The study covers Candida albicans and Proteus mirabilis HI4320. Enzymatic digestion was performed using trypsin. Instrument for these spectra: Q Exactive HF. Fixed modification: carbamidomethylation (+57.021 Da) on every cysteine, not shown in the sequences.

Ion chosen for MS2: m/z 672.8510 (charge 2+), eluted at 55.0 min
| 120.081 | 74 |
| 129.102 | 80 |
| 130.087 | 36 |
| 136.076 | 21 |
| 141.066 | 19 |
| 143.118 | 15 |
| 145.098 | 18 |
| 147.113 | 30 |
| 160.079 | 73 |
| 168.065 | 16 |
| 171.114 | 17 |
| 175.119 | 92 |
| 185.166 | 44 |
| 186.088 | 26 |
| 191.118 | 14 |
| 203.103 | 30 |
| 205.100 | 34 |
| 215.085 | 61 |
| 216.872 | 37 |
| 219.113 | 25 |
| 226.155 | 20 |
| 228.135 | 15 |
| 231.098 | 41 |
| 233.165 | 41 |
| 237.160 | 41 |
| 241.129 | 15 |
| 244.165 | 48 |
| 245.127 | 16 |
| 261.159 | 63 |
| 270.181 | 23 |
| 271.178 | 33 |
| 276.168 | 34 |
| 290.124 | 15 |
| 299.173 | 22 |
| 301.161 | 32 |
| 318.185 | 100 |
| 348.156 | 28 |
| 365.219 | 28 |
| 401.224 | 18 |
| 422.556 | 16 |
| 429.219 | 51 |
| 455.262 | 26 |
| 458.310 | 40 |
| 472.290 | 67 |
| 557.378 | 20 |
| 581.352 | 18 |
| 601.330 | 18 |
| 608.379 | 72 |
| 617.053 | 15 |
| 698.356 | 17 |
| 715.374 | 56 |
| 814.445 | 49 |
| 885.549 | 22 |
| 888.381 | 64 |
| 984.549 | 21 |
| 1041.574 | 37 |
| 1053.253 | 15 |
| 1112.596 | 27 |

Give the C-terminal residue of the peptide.
The residue is arginine (R).

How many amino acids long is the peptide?
Its length is 13 residues.

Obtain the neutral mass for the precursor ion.
First m/z − 1.00728, then × 2: 1343.687 Da.

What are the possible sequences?
MTAGGLVNEPISR
Certainty: 0.99

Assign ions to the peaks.
175.119: y1 +R
472.290: y4 +PIS
601.330: y5 +E
715.374: y6 +N
814.445: y7 +V
984.549: y9 +GL
1041.574: y10 +G
1112.596: y11 +A
245.127: y2-17
455.262: y4-17
698.356: y6-17
215.085: b2-18
205.100: a2
186.088: int(AGG)
228.135: int(GGL)
270.181: int(GLV)
299.173: int(AGGL)

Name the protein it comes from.
Pseudouridine synthase (rluD, B4EUX4, Proteus mirabilis), residues 179 to 191.

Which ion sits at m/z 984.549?
The ion observed at m/z 984.549 is y9. It represents the last 9 residues (GLVNEPISR), charge 1+.

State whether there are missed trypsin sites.
None present.